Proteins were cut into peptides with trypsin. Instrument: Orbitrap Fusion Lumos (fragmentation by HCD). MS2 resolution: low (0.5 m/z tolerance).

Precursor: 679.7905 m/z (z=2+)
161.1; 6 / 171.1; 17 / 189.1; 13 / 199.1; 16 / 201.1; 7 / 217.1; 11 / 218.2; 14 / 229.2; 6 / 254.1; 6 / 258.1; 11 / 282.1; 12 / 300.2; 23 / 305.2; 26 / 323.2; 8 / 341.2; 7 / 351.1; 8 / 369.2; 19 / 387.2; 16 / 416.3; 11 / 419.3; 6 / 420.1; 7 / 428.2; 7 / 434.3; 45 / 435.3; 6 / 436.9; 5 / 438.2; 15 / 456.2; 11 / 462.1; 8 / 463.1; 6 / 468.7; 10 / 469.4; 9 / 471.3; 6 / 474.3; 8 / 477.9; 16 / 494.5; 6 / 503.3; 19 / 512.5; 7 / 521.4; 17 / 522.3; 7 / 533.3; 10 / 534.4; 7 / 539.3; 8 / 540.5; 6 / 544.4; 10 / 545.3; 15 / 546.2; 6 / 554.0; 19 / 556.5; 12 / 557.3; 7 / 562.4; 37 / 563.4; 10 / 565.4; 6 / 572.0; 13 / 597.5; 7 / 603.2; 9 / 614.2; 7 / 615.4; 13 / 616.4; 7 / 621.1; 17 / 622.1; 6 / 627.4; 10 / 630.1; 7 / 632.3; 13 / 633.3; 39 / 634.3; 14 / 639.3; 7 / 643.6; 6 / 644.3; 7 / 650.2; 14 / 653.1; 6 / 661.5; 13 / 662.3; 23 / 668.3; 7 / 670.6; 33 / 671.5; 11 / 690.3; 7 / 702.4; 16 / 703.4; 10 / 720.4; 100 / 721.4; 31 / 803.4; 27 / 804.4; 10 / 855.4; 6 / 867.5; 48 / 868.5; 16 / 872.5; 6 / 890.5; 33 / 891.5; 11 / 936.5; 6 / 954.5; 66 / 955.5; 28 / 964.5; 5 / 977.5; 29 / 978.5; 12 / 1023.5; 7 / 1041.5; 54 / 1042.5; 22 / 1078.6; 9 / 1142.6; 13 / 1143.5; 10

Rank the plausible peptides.
- ESTSSM(+15.99)SAQESAK - secure

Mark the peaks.
y2+ +AK = 218.2, y3+ +S = 305.2, y4+ +E = 434.3, y5+ +Q = 562.4, y6+ +A = 633.3, y7+ +S = 720.4, y8+ +M(+15.99) = 867.5, y9+ +S = 954.5, y9++ = 477.9, y10+ +S = 1041.5, y10++ = 521.4, y11+ +T = 1142.6, y11++ = 572.0, b2+ +ES = 217.1, b6+ = 639.3, y4-H2O+ = 416.3, y5-H2O+ = 544.4, y5-NH3+ = 545.3, y7-H2O+ = 702.4, y9-H2O+ = 936.5, y10-H2O+ = 1023.5, b2-H2O+ = 199.1, b3-H2O+ = 300.2, b4-H2O+ = 387.2, b5-H2O+ = 474.3, a2+ = 189.1, y6-H2O+ or y12++ = 615.4, p-H2O++ = 670.6, y4+ 13C = 435.3, y5-NH3+ 13C = 546.2, y5+ 13C = 563.4, y6+ 13C = 634.3, y7+ 13C = 721.4, y8+ 13C = 868.5, y9+ 13C = 955.5, y10+ 13C = 1042.5, y11+ 13C = 1143.5

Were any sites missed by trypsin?
Missed sites: 0.

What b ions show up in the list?
b2 and b6.

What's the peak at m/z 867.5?
At m/z 867.5: y8+, corresponding to the last 8 residues (MSAQESAK), charge 1+.

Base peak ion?
m/z 720.4 corresponds to y7+, i.e. the last 7 residues (SAQESAK), charge 1+.